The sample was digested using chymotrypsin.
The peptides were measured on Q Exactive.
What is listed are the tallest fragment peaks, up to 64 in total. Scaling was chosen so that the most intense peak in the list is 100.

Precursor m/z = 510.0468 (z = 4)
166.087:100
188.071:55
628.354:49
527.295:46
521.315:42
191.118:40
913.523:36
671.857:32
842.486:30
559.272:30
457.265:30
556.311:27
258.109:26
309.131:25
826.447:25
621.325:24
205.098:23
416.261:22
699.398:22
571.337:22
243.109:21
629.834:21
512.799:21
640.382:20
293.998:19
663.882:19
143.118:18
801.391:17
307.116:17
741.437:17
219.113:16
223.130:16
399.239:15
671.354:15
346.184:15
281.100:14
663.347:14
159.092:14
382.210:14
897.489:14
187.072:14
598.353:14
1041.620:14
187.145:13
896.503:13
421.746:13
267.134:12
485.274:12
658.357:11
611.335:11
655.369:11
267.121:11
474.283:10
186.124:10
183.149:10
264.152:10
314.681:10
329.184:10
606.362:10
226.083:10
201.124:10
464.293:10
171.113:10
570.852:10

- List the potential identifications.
  KGVNQLADAVKATLGPKGRN
Assignment confidence: 99%

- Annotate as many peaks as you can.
  * 143.118 = internal-AV-CO
* 171.113 = internal-AV
* 186.124 = b2
* 187.072 = internal-AD
* 191.118 = y5+++
* 243.109 = internal-NQ
* 258.109 = internal-ADA
* 264.152 = b5++
* 314.681 = y6++
* 346.184 = y3
* 382.210 = b4-NH3
* 399.239 = b4
* 421.746 = y8++
* 457.265 = y9++
* 474.283 = y4
* 512.799 = y10-NH3++
* 521.315 = y10++
* 527.295 = b5
* 570.852 = y11++
* 571.337 = y5
* 598.353 = b12++
* 606.362 = y12++
* 611.335 = y6-NH3
* 628.354 = y6
* 640.382 = b6
* 655.369 = y13-NH3++
* 663.882 = y13++
* 699.398 = y14++
* 741.437 = y7
* 826.447 = b8
* 842.486 = y8
* 896.503 = y9-NH3
* 897.489 = b9
* 913.523 = y9
* 1041.620 = y10

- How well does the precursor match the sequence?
  The mass error is +4.4 ppm, as the calculated m/z is 510.0445.

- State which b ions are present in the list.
  b2, b4, b5, b6, b8, b9 and b12.

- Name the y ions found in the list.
  y3, y4, y5, y6, y7, y8, y9, y10, y11, y12, y13 and y14.